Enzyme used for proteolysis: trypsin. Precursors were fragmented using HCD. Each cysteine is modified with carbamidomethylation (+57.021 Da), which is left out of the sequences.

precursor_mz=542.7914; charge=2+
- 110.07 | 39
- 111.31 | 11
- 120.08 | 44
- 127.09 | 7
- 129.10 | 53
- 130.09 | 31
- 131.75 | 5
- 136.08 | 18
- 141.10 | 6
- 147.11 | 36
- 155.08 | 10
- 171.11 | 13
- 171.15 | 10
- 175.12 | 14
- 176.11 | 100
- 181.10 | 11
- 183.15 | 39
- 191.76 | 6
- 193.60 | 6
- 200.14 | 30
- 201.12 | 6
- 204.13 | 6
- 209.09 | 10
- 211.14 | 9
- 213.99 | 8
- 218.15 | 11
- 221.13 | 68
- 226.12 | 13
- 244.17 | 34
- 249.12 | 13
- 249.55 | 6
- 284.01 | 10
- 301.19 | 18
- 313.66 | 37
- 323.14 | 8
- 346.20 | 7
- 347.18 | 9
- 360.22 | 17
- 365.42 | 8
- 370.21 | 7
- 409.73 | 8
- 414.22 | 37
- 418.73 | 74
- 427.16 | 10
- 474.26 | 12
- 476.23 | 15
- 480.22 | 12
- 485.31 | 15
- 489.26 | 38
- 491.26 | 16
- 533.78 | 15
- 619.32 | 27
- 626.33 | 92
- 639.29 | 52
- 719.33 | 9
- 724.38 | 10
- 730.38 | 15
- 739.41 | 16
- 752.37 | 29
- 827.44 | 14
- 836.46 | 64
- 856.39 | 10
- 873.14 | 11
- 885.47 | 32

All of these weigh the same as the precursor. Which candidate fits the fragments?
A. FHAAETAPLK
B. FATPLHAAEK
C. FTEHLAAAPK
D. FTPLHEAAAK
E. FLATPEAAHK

FTPLHEAAAK, labeled D. The number of matched b and y ions is 1 for A, 1 for B, 5 for C, 11 for D and 2 for E.

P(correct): 0.99
Assigned peaks: y(6) = 626.33, y(8)^2 = 418.73, a(2) = 221.13, y(8) = 836.46, y(1)-18 = 129.10, Imm-F = 120.08, Imm-H = 110.07, int PL-28 = 183.15, y(5) = 489.26, y(6)^2 = 313.66, y(1) = 147.11, y(1)-17 = 130.09, y(2)-18 = 200.14, int PLHEAA = 619.32, y(4) = 360.22, y(7) = 739.41, parent-18^2 = 533.78, b(2) = 249.12, y(2) = 218.15, int PL = 211.14, y(8)-18^2 = 409.73, y(7)^2 = 370.21, y(2)-17 = 201.12